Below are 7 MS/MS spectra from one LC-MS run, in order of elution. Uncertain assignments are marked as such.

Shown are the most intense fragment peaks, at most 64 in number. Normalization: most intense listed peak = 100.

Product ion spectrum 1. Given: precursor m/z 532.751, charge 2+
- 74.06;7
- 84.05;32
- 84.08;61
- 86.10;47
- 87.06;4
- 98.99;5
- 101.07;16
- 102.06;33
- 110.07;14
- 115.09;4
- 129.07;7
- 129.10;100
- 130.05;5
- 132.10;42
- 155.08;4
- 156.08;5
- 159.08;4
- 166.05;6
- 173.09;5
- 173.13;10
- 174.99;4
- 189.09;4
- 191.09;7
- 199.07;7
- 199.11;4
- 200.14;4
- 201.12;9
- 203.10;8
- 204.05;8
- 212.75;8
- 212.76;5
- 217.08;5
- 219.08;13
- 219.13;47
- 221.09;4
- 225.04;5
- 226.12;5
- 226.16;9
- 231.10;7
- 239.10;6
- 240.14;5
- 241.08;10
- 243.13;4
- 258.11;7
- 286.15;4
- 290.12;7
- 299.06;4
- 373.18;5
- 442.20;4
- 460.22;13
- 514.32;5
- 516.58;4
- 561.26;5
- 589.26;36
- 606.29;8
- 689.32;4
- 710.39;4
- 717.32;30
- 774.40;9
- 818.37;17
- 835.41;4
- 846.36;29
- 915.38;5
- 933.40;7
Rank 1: RESSEQESL
Conf.: 99%
Theoretical neutral mass: 1063.4782 Da
Share of listed intensity explained: 48%
Precursor neutral mass: 1063.487 Da
Order taken from the database: R1-E2
What each peak is:
L/I immonium: 86.10
y2+: 219.13
y1+: 132.10
b5+: 589.26
E immonium: 102.06
E-H2O immonium: 84.05
b6+: 717.32
b7+: 846.36
a7+: 818.37
Q immonium: 101.07
b4+: 460.22
y2-H2O+: 201.12
b8+: 933.40
a5+: 561.26
b8-H2O+: 915.38
b3+: 373.18
b4-H2O+: 442.20
a6+: 689.32
b2+: 286.15

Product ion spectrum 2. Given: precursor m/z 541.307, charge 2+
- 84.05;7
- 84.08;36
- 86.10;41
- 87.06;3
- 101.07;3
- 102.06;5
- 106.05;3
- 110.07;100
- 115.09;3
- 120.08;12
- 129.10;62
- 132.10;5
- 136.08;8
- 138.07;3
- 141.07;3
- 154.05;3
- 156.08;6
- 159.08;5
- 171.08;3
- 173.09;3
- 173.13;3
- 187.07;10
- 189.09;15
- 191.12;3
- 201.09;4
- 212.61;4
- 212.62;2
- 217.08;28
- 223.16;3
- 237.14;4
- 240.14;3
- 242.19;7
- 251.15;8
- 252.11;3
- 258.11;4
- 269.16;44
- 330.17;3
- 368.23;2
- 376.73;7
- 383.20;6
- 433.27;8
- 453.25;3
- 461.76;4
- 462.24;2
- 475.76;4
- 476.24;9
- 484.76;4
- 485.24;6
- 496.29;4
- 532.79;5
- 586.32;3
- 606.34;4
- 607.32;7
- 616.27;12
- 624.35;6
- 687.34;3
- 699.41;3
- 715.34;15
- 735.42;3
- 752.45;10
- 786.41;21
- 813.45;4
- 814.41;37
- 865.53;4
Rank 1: SEIKQINHL
Conf.: 99%
Theoretical neutral mass: 1080.5928 Da
Share of listed intensity explained: 58%
Precursor neutral mass: 1080.599 Da
Order taken from the database: S1-E2
What each peak is:
H immonium: 110.07
y2+: 269.16
L/I immonium: 86.10
K-NH3 immonium: 84.08
b2+: 217.08
a2+: 189.09
y6+: 752.45
y7++: 433.27
y2-H2O+: 251.15
internal IK: 242.19
E-H2O immonium: 84.05
y5-NH3+: 607.32
y6++: 376.73
y3+: 383.20
y5+: 624.35
E immonium: 102.06
precursor-NH3++: 532.79
y1+: 132.10
b7+: 813.45
b8++: 475.76
y4+: 496.29
y7+: 865.53
b5+: 586.32
y6-NH3+: 735.42
Q immonium: 101.07
y4-NH3++: 240.14
internal NH: 252.11
N immonium: 87.06
b6+: 699.41
b3+: 330.17

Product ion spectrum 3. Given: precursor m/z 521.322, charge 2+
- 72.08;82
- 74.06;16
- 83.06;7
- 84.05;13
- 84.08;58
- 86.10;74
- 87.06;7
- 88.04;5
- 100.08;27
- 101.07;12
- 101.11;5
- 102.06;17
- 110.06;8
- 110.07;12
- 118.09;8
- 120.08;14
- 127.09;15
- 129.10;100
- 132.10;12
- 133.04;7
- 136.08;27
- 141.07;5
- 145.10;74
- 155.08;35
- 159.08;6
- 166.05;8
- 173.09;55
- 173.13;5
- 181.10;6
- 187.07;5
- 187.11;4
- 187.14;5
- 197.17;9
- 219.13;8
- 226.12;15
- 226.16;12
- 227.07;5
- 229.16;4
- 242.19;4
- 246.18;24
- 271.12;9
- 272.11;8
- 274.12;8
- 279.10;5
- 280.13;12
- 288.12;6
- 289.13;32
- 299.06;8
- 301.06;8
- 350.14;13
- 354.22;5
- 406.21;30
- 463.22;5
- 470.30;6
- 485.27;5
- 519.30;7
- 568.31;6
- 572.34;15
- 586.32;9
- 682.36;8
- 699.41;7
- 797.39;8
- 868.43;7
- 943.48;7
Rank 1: KLDIPKQSI
Conf.: 75%
Runners-up: KLLDQKPSL - 15%
Precursor neutral mass: 1040.629 Da
What each peak is, taking the likeliest candidate:
L/I immonium: 86.10
K-NH3 immonium: 84.08
y5+: 572.34
Q-NH3 immonium: 84.05
y1+: 132.10
Q immonium: 101.07
y2+: 219.13
b4+: 470.30
a1+: 101.11
D immonium: 88.04
b2+: 242.19

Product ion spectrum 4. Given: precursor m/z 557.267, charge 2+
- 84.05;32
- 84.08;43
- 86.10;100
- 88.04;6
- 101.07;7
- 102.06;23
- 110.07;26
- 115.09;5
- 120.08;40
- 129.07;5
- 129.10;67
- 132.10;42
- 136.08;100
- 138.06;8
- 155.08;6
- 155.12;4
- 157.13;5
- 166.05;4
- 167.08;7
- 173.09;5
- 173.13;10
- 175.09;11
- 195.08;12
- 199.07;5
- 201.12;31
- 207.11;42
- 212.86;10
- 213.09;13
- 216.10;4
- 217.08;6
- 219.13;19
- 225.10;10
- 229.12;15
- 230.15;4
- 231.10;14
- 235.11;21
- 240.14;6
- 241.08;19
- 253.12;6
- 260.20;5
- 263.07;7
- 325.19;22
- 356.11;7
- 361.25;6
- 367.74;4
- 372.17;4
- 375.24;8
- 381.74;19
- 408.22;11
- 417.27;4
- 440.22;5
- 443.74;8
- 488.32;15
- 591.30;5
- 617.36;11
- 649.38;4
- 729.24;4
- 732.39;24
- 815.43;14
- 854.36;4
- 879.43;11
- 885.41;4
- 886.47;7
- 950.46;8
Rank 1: YAM[Oxidation]DELRSL
Conf.: 99%
Theoretical neutral mass: 1112.5172 Da
Share of listed intensity explained: 52%
Precursor neutral mass: 1112.519 Da
Order taken from the database: none
What each peak is:
L/I immonium: 86.10
Y immonium: 136.08
a2+: 207.11
y1+: 132.10
E-H2O immonium: 84.05
y2-H2O+: 201.12
y6+: 732.39
E immonium: 102.06
b2+: 235.11
y2+: 219.13
y4+: 488.32
y7-CH4SO+: 815.43
y7+: 879.43
y5+: 617.36
y7-CH4SO++: 408.22
y3+: 375.24
y8+: 950.46
internal M[Oxidation]D: 263.07
D immonium: 88.04
y7++: 440.22

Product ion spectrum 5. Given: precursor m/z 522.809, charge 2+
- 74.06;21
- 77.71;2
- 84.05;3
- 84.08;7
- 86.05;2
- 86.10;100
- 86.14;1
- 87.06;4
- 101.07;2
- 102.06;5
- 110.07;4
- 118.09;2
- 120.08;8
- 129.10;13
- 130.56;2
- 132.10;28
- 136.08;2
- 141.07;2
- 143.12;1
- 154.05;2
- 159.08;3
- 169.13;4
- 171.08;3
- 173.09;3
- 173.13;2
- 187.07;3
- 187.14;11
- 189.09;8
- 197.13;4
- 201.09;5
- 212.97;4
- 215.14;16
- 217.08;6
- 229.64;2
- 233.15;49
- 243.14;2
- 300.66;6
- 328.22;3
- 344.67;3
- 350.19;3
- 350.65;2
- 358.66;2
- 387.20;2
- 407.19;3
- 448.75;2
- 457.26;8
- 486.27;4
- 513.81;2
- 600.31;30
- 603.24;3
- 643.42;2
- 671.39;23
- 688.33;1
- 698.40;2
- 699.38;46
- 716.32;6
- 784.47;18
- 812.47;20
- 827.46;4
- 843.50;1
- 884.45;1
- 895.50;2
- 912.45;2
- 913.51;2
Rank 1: RETVNVITL
Conf.: 99%
Theoretical neutral mass: 1043.5975 Da
Share of listed intensity explained: 74%
Precursor neutral mass: 1043.603 Da
Order taken from the database: R1-T3
What each peak is:
L/I immonium: 86.10
y2+: 233.15
b6+: 699.38
b5+: 600.31
y1+: 132.10
a6+: 671.39
T immonium: 74.06
b7+: 812.47
a7+: 784.47
y2-H2O+: 215.14
b8++: 457.26
b5++: 300.66
E immonium: 102.06
b4+: 486.27
N immonium: 87.06
b6++: 350.19
y3-H2O+: 328.22
E-H2O immonium: 84.05
precursor-H2O++: 513.81
b8-H2O+: 895.50
b3+: 387.20
b8-NH3++: 448.75
b8+: 913.51

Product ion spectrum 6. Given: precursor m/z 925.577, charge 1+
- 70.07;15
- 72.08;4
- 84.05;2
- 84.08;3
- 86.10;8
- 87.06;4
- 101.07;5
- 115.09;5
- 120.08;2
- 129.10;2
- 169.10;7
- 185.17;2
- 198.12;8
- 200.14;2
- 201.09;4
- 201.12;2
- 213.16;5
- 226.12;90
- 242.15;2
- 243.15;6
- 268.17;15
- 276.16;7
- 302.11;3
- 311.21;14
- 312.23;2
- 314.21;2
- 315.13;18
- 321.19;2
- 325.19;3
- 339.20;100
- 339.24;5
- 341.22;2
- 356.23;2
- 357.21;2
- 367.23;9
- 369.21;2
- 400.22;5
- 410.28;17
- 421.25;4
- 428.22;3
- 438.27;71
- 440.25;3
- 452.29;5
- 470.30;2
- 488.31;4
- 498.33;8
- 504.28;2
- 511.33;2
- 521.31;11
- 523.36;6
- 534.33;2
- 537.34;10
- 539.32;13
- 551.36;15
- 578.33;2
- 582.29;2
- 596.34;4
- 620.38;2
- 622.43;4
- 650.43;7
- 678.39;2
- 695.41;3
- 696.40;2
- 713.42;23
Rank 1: VLPQIVTGV
Conf.: 98%
Theoretical neutral mass: 924.5644 Da
Share of listed intensity explained: 56%
Precursor neutral mass: 924.570 Da
Order taken from the database: V1-L2, P3-Q4, T7-V9
What each peak is:
internal LPQ: 339.20
b4+: 438.27
y7+: 713.42
a4+: 410.28
b5+: 551.36
P immonium: 70.07
internal PQIVT: 539.32
L/I immonium: 86.10
y3+: 276.16
b6+: 650.43
a5+: 523.36
Q immonium: 101.07
b2+: 213.16
internal LPQI: 452.29
b4-NH3+: 421.25
V immonium: 72.08
y5+: 488.31
internal PQIVTG: 596.34
a6+: 622.43
y7-H2O+: 695.41
y5-H2O+: 470.30
internal IVT: 314.21
a2+: 185.17
b5-NH3+: 534.33
internal QIV: 341.22
Q-NH3 immonium: 84.05
y4-H2O+: 357.21
y7-NH3+: 696.40

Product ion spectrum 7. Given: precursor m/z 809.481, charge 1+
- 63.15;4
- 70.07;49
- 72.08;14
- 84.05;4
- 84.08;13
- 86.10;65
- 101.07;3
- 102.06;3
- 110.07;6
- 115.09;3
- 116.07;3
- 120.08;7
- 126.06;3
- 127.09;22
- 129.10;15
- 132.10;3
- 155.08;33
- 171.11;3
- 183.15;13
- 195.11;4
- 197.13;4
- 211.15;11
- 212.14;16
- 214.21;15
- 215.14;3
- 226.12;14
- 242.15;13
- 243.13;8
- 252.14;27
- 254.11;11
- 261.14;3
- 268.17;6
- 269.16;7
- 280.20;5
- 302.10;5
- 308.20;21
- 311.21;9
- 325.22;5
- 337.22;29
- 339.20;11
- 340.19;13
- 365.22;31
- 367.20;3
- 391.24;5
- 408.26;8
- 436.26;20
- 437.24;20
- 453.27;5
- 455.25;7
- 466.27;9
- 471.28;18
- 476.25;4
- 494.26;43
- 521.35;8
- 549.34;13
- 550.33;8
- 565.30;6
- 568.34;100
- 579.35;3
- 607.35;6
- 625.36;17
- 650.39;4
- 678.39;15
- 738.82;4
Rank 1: LAGPPLEI
Conf.: 99%
Theoretical neutral mass: 808.4695 Da
Share of listed intensity explained: 69%
Precursor neutral mass: 808.474 Da
Order taken from the database: L1-A2
What each peak is:
y5+: 568.34
L/I immonium: 86.10
P immonium: 70.07
internal GP: 155.08
internal GPPL: 365.22
internal GPP: 252.14
internal GP-CO: 127.09
internal PPL: 308.20
b5+: 436.26
internal PPLE: 437.24
y4+: 471.28
y6+: 625.36
b7+: 678.39
internal AGP: 226.12
b6+: 549.34
internal PLE: 340.19
b3+: 242.15
internal PL-CO: 183.15
b4+: 339.20
internal PL: 211.15
a4+: 311.21
y2-H2O+: 243.13
y5-H2O+: 550.33
a5+: 408.26
a6+: 521.35
y6-H2O+: 607.35
y4-H2O+: 453.27
internal PP: 195.11
a7+: 650.39
E-H2O immonium: 84.05
y1+: 132.10
y2+: 261.14
E immonium: 102.06

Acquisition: Taxon: Homo sapiens. Experimental condition: strain: HAP1; material: cultured cells; extract: HLA class I immunopeptides (W6/32 immunoprecipitation). The analysis was done without digesting the sample with a protease. Recorded with HCD fragmentation (instrument: Q Exactive HF).